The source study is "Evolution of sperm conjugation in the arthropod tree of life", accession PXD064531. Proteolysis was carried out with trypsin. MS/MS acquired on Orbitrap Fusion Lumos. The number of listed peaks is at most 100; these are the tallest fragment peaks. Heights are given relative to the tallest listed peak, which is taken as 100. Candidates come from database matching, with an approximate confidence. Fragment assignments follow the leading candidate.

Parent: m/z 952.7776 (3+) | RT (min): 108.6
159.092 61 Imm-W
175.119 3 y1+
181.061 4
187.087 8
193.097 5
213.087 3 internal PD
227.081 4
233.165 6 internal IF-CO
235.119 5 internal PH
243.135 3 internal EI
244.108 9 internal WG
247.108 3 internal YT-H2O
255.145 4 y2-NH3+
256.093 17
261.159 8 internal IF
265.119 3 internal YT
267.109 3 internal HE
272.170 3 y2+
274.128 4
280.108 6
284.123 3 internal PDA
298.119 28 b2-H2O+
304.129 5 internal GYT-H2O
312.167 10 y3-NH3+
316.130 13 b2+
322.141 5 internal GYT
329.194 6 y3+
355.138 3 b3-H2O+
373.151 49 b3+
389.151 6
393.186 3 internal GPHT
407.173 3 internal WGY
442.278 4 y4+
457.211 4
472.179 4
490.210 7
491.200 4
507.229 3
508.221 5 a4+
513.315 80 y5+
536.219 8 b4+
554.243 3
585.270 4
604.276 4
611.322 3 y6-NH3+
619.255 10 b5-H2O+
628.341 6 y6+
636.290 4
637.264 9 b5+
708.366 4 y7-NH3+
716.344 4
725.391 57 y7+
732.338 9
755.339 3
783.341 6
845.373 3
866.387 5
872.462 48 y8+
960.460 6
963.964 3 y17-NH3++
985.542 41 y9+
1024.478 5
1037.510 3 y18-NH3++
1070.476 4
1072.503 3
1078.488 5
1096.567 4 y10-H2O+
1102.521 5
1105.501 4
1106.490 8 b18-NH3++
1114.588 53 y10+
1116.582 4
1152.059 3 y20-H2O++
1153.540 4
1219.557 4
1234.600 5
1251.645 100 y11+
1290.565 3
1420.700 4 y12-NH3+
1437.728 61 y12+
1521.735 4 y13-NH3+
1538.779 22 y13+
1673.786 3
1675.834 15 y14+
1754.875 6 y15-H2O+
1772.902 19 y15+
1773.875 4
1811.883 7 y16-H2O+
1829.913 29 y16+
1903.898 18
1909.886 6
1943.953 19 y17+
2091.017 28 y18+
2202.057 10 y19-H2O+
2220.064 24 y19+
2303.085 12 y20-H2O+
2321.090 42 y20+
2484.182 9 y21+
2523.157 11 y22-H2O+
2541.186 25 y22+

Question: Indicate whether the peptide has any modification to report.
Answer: Yes, as follows: acetylation on the N-terminus.

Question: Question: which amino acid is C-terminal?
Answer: Arginine, i.e. R.

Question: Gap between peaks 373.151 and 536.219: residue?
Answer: The gap comes to 163.068. The residue that fits is tyrosine (Y), residue mass 163.063.

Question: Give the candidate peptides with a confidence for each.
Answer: {"[Acetyl]-SWGYTEFNGPHTWHEIFPDALGPR": "almost certain, 99%"}

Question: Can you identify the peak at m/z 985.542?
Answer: Identity of m/z 985.542: y9+ - the last 9 residues (IFPDALGPR), charge 1+.

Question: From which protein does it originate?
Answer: Carbonic anhydrase (g.38645, A0A1B6EM51, Cuerna arida), residues 2 to 25; the same sequence is also encoded elsewhere (other genes: 1).